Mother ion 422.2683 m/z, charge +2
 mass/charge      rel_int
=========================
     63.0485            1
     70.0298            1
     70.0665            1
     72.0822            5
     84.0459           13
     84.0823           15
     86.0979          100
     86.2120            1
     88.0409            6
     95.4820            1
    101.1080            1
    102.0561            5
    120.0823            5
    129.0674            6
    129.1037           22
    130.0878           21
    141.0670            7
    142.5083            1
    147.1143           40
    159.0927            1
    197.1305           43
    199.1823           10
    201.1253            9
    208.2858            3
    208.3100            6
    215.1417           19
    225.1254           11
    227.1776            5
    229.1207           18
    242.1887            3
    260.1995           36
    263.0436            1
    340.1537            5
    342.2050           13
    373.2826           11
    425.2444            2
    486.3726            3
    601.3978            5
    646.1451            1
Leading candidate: KNN[+0.9840]IILK [90%]; else KN[+0.9840]NIILK [10%]
PTMs: deamidation on N3
Precursor mass error: -0.6 ppm
Matched intensity: 68%
Neutral mass: 842.522 Da
Order not fixed by the main ion series: K1-N2
Assigned peaks, taking the likeliest candidate:
m/z 84.0823: Imm-K-NH3
m/z 86.0979: Imm-L/I
m/z 101.1080: a1+
m/z 129.1037: y1-H2O+
m/z 130.0878: y1-NH3+
m/z 147.1143: y1+
m/z 199.1823: II-CO internal
m/z 201.1253: N[+0.9840]I-CO internal
m/z 227.1776: II internal
m/z 229.1207: N[+0.9840]I internal
m/z 242.1887: y2-H2O+
m/z 260.1995: y2+
m/z 342.2050: N[+0.9840]II internal
m/z 373.2826: y3+
m/z 486.3726: y4+
m/z 601.3978: y5+

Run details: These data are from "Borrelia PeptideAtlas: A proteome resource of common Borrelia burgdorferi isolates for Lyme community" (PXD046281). The sample was obtained from Borreliella burgdorferi.